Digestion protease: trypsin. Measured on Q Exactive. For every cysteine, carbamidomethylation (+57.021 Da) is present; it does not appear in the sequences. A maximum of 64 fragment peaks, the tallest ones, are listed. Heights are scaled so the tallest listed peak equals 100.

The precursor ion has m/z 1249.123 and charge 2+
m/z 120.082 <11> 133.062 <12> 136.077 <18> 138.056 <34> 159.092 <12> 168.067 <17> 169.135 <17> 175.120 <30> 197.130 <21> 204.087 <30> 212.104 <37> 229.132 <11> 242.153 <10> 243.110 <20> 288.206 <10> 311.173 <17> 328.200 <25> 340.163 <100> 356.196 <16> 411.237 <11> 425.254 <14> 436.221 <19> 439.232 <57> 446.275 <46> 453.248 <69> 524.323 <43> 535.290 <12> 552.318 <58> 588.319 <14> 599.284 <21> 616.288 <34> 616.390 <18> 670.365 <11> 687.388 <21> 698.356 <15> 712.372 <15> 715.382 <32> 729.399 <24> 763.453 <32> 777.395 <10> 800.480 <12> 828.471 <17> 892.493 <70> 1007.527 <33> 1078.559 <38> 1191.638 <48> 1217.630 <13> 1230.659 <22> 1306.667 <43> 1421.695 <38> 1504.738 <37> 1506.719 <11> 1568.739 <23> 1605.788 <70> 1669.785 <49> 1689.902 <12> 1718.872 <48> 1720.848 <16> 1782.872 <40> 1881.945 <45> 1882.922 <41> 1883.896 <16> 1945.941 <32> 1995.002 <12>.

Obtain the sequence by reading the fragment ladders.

The precursor, m/z 1249.123 with charge state 2+, has neutral mass 2496.231 Da.

y ladder, starting at 19.018 for water plus a proton, read from the C-terminus:
y1 175.120: +156.102 = R
y2 288.206: +113.086 = L/I
y4 446.275: +158.069 = a mass that would fit A + S, or G + T
y(n) 763.453: +317.178 = a gap (residues unknown)
y(n) 892.493: +129.040 = E
y(n) 1007.527: +115.034 = D
y(n) 1078.559: +71.032 = A
y(n) 1191.638: +113.079 = L/I
y(n) 1306.667: +115.029 = D
y(n) 1421.695: +115.028 = D
y(n) 1568.739: +147.044 = M(+15.99)
y(n) 1669.785: +101.046 = T
y(n) 1782.872: +113.087 = L/I
y(n) 1945.941: +163.069 = Y
Remainder from the last y ion to MH+: 551.30 = a gap (residues unknown)

Here is the b series, read from the N-terminus and starting from a proton (1.007):
b2 197.130: +196.123 = a mass that would fit P + V
b3 311.173: +114.043 = N
b4 439.232: +128.059 = Q
b5 552.318: +113.086 = L/I
b6 715.382: +163.064 = Y
b7 828.471: +113.089 = L/I

The steps fix <gap 196.123>NQLYLTM[Oxidation]DDLADE<gap 317.178><gap 158.069>LR, where a mass stands for residues that they leave open. Each L may be isoleucine.

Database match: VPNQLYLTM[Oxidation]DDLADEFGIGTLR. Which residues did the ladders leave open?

- VP: calculated 196.121, observed 196.123
- FGI: calculated 317.174, observed 317.178
- GT: calculated 158.069, observed 158.069
The whole peptide comes to 2496.221 Da, against 2496.231 measured.

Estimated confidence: near certain, 99%
Ions assigned:
- imm(F), 120.082
- imm(Y), 136.077
- a2, 169.135
- y1, 175.120
- b2, 197.130
- int. PN, 212.104
- int. QL, 242.153
- int. NQ, 243.110
- y2, 288.206
- b3, 311.173
- int. PNQ, 340.163
- int. NQL, 356.196
- a4, 411.237
- b4, 439.232
- y4, 446.275
- int. PNQL, 453.248
- a5, 524.323
- b5-NH3, 535.290
- b5, 552.318
- a6, 687.388
- b6-NH3, 698.356
- b6, 715.382
- int. PNQLYL, 729.399
- y7, 763.453
- b7, 828.471
- y8, 892.493
- y9, 1007.527
- y10, 1078.559
- y11, 1191.638
- y12, 1306.667
- y13, 1421.695
- y14-CH4SO, 1504.738
- y14, 1568.739
- y15-CH4SO, 1605.788
- y15, 1669.785
- y16-CH4SO, 1718.872
- y16, 1782.872
- y17-CH4SO, 1881.945
- y17, 1945.941